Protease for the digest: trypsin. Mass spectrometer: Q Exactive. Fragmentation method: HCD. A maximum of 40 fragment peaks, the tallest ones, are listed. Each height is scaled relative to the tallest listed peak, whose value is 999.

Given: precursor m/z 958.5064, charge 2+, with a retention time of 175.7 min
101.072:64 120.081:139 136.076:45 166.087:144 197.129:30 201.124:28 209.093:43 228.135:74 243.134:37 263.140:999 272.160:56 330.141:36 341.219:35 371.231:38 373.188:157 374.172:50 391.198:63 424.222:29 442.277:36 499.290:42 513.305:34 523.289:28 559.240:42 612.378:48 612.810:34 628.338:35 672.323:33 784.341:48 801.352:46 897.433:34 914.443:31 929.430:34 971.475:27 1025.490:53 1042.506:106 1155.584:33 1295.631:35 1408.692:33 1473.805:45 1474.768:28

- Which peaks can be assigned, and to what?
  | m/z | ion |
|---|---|
| 166.09 | y_1 |
| 263.14 | y_2 |
| 391.20 | y_3 |
| 228.14 | b_2 |
| 559.24 | b_5 |
| 672.32 | b_6 |
| 801.35 | b_7 |
| 914.44 | b_8 |
| 971.48 | b_9 |
| 1042.51 | b_10 |
| 1155.58 | b_11 |
| 373.19 | y_3-H2O |
| 374.17 | y_3-NH3 |
| 784.34 | b_7-NH3 |
| 897.43 | b_8-NH3 |
| 1025.49 | b_10-NH3 |
| 1295.63 | b_13-H2O |
| 201.12 | internal IS |
| 243.13 | internal IE |
| 272.16 | internal AIS |
| 341.22 | internal LVQ |
| 371.23 | internal SALV |
| 101.07 | imm. Q |
| 120.08 | imm. F |

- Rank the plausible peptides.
  LNSEDIELGAISALVQPF
Chance of being right: 0.99

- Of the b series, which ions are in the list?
  b2, b5, b6, b7, b8, b9, b10 and b11.

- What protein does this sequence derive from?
  Ubiquitin carboxyl-terminal hydrolase 24 (USP24, A0A8V0ZQ83, Gallus gallus), residues 295 to 312.